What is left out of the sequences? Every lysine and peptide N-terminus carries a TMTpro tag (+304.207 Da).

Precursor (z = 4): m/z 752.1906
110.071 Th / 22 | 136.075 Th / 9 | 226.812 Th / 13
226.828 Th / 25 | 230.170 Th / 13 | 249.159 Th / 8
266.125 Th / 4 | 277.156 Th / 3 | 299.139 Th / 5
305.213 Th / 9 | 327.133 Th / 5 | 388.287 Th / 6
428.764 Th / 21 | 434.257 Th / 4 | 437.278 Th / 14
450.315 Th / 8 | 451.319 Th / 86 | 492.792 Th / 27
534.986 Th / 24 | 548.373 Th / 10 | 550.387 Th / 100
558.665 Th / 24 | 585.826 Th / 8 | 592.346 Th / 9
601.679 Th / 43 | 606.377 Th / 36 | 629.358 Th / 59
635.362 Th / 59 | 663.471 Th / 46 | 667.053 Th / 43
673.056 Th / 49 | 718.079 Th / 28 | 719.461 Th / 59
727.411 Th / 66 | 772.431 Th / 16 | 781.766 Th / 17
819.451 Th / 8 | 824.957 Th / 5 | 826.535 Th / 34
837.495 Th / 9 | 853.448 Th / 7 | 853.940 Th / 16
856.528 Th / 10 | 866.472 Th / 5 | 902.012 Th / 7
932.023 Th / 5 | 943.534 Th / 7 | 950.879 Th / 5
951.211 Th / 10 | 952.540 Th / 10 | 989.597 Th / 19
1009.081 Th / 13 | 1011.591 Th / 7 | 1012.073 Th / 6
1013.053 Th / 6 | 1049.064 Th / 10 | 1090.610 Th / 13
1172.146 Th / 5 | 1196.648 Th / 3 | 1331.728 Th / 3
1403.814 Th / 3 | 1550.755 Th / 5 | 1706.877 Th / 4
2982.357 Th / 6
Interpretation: STLIHQGEKAETLYYIVK (prob. 99%)
Mods: only the fixed ones | Theoretical neutral mass: 3004.7419 Da | Error: -2.9 ppm | Explained intensity: 70% | Observed mass: 3004.733 Da | Order not fixed by the main ion series: S1-L3, G7-E8
Assigned peaks:
110.071  immonium H
136.075  immonium Y
249.159  int LY-CO
266.125  int HQ
277.156  int LY
299.139  int YY-CO
305.213  intact tag
327.133  int YY
428.764  b5++
451.319  y1
492.792  b6++
534.986  b9+++
550.387  y2
558.665  b10+++
585.826  b8++
601.679  b11+++
606.377  b3
635.362  b12+++
663.471  y3
673.056  b13+++
719.461  b4
727.411  b14+++
781.766  b15+++
826.535  y4
837.495  b10++
902.012  b11++
943.534  b12-H2O++
952.540  b12++
989.597  y5
1009.081  b13++
1011.591  y12++
1090.610  b14++
1172.146  b15++
1403.814  y9

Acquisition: The digesting enzyme was trypsin. MS used: Orbitrap Fusion Lumos.